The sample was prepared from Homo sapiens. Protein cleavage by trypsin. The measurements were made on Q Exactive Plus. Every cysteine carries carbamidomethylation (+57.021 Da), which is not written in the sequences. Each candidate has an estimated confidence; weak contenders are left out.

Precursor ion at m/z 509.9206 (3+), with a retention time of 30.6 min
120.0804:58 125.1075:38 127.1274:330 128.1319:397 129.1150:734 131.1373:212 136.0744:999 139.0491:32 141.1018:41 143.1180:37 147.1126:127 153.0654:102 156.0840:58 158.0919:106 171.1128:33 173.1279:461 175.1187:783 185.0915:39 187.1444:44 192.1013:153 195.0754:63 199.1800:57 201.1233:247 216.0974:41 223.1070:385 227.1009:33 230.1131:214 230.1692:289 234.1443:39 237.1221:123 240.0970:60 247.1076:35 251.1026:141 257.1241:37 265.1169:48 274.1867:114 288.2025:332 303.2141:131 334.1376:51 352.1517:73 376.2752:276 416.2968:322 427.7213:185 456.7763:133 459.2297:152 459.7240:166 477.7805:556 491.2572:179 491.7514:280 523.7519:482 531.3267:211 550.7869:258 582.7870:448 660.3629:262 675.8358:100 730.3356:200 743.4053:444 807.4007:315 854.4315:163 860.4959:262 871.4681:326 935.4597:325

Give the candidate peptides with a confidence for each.
LSYTQQM(ox)EDLKR
How sure: confident, 99%

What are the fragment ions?
129.1150: imm R, 136.0744: imm Y, 158.0919: y1-17, 173.1279: a2, 175.1187: y1, 201.1233: b2, 223.1070: int(SY-28), 230.1131: int(TQ), 237.1221: int(YT-28), 247.1076: int(YT-18), 251.1026: int(SY), 257.1241: int(QQ), 265.1169: int(YT), 303.2141: y2, 334.1376: int(SYT-18), 352.1517: int(SYT), 416.2968: y3, 459.2297: y7-18^2, 459.7240: y7-17^2, 523.7519: y8-17^2, 531.3267: y4, 550.7869: y9-64^2, 582.7870: y9^2, 660.3629: y5, 743.4053: y6-64, 807.4007: y6, 935.4597: y7